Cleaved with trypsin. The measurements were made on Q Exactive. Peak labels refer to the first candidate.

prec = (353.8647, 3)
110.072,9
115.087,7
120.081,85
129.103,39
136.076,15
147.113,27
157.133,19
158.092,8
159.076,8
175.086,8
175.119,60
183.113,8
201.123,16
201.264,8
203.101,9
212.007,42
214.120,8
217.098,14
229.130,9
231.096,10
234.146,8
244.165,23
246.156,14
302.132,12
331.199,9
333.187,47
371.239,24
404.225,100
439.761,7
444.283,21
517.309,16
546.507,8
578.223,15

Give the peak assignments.
175.119: y1 | 246.156: y2 | 333.187: y3 | 404.225: y4 | 517.309: y5 | 201.123: b2 | 158.092: y1-17 | 229.130: y2-17 | 183.113: b2-18 | 214.120: int. AAA | 302.132: int. TEA

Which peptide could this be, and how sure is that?
VTEAAALASAR
Match probability: 0.99